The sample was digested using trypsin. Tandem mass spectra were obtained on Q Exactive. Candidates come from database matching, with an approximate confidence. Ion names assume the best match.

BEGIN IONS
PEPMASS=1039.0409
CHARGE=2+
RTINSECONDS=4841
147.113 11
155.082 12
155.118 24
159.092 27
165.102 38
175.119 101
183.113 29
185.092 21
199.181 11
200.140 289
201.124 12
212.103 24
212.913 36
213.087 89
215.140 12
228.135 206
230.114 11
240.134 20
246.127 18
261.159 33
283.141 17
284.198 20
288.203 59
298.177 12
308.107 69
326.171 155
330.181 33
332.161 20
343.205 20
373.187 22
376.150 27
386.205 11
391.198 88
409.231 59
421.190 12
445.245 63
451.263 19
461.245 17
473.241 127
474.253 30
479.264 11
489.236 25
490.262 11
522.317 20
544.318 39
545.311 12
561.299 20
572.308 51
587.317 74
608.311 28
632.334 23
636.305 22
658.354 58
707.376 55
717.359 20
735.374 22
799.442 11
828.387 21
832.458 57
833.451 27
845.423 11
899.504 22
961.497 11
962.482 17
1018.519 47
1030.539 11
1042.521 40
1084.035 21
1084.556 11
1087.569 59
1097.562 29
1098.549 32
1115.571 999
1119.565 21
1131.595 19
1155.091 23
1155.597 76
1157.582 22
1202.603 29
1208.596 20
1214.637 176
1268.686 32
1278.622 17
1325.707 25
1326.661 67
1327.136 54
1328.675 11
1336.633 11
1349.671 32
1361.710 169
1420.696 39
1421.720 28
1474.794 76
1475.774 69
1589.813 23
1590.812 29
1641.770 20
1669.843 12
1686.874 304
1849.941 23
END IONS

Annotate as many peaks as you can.
y1 +R 175.119 | y2 +I 288.203 | y5 +SGE 561.299 | y6 +A 632.334 | y8 +SI 832.458 | y9 +E 961.497 | y10 +G 1018.519 | y11 +P 1115.571 | y12 +V 1214.637 | y13 +F 1361.710 | y14 +L 1474.794 | y15 +D 1589.813 | y16 +P 1686.874 | y17 +Y 1849.941 | b2 +NI 228.135 | b3 +Y 391.198 | y11-18 1097.562 | y16-17 1669.843 | b3-18 373.187 | b7-18 845.423 | b9-17 1042.521 | a2 200.140 | internal PG 155.082 | internal SI-18 183.113 | internal PD-28 185.092 | internal SI 201.124 | internal PD 213.087 | internal LF 261.159 | internal PDL 326.171 | internal YPD 376.150 | internal PDLF 473.241 | internal IYPD 489.236 | internal PDLFV 572.308 | y15+i 1590.812

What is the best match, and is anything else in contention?
1) NIYPDLFVPGESIASGEIR [0.90]

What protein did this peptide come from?
Polypeptide N-acetylgalactosaminyltransferase (DPMN_062132, A0A9D4HJW7), residues 255 to 273 (shared; other genes: 1).

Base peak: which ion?
m/z 1115.571 corresponds to y11, i.e. the last 11 residues (PGESIASGEIR), charge 1+.

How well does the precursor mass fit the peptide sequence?
Theory gives m/z 1039.0337; the error is then +7.0 ppm.

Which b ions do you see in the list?
b2 and b3.